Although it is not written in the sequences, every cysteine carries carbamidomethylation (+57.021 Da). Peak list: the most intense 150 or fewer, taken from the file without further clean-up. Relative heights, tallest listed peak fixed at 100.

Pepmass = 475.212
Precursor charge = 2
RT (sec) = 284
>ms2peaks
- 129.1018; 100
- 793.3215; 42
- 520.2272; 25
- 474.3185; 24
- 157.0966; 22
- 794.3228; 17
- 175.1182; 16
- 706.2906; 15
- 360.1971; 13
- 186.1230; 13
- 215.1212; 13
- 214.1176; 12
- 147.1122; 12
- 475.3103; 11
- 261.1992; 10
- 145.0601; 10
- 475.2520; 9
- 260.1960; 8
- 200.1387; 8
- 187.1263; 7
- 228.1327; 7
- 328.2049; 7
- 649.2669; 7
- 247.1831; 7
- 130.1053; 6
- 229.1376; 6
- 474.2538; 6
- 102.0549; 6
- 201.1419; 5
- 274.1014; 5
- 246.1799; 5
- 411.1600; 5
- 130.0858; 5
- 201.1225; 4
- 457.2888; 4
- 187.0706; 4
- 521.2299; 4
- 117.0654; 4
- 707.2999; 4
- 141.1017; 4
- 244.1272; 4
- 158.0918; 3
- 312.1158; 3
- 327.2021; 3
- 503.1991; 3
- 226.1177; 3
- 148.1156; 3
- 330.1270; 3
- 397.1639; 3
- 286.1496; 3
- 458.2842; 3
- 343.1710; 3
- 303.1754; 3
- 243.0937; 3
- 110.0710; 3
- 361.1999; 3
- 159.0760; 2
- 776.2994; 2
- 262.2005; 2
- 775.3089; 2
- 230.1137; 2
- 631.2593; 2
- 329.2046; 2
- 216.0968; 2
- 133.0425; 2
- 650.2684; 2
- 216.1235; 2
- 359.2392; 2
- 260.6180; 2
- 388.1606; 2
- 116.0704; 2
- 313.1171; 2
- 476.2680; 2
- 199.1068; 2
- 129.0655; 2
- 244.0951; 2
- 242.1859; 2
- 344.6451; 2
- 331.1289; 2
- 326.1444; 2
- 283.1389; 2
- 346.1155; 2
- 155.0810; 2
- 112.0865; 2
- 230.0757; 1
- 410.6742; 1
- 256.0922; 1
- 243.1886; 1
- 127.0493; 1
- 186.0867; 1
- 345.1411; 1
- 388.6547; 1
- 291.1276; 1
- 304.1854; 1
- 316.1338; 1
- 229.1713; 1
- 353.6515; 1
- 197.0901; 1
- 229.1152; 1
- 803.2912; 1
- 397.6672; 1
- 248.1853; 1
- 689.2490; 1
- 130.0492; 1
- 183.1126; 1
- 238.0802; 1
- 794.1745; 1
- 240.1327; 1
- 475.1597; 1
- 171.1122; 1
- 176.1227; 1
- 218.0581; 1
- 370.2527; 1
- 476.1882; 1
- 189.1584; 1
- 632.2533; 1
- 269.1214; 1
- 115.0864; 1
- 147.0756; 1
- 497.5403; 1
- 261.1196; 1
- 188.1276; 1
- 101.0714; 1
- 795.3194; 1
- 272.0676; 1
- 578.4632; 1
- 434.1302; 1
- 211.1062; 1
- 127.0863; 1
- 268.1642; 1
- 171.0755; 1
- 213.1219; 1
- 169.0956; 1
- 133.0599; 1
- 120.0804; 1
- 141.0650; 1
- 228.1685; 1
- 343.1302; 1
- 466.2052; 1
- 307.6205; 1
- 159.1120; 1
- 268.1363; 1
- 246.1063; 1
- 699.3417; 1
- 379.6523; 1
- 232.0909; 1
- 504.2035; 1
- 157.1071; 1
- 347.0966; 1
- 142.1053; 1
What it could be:
1) GVSGECGQR [near certain]
Elemental formula: C35H60N14O15S; Calculated monoisotopic mass: 948.4083 Da; Matched intensity: 56%; From protein: Alanine transaminase (DASC09_002000, A0AAV5QD57); Location: 305-313; Neutral mass: 948.409 Da; Stretches of unproven order: G1-V2
Assigned peaks: {"101.0714": "Q immonium", "102.0549": "E immonium", "112.0865": "R-NH3 immonium", "117.0654": "internal SG-CO", "127.0493": "internal SG-H2O", "129.1018": "a2", "130.1053": "a2 13C", "133.0425": "C(cam) immonium", "145.0601": "internal SG", "157.0966": "b2", "157.1071": "y1-H2O", "158.0918": "y1-NH3", "159.0760": "internal GE-CO", "175.1182": "y1", "176.1227": "y1 13C", "186.0867": "internal GQ", "187.0706": "internal GE", "218.0581": "internal CG", "226.1177": "b3-H2O", "244.1272": "b3", "256.0922": "internal SGE-H2O", "260.6180": "y4++", "261.1196": "y4++ 13C", "274.1014": "internal SGE", "283.1389": "b4-H2O", "286.1496": "y2-NH3", "303.1754": "y2", "316.1338": "y5-H2O++", "343.1710": "y3-NH3", "344.6451": "y6-H2O++", "346.1155": "internal CGQ", "353.6515": "y6++", "360.1971": "y3", "361.1999": "y3 13C", "388.1606": "y7-H2O++", "388.6547": "y7-NH3++", "397.1639": "y7++", "397.6672": "y7++ 13C", "434.1302": "internal SGEC", "466.2052": "precursor-H2O++", "475.1597": "internal ECGQ", "503.1991": "y4-NH3", "504.2035": "y4-NH3 13C", "520.2272": "y4", "521.2299": "y4 13C", "631.2593": "y5-H2O", "649.2669": "y5", "650.2684": "y5 13C", "706.2906": "y6", "707.2999": "y6 13C", "775.3089": "b8", "776.2994": "y7-NH3", "793.3215": "y7", "794.3228": "y7 13C", "795.3194": "y7 13C2"}

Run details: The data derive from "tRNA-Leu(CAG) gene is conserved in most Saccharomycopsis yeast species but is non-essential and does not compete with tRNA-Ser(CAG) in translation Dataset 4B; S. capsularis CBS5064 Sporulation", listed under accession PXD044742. Sample organism: Saccharomycopsis capsularis. Cells scraped from sporulation plates; PreOmics iST lysis, reduction, alkylation, LysC/trypsin digestion, with or without iST fractionation; C18 nanoLC (60 or 180 min) on Q Exactive, data-dependent top-12 HCD. Sample details: strain: CBS 5064; material: cells; treatment: sporulation conditions; medium: YM agar; time: 24 days at 25 °C. Enzymatic digestion was performed using trypsin. Tandem mass spectra were obtained on Q Exactive by means of HCD fragmentation.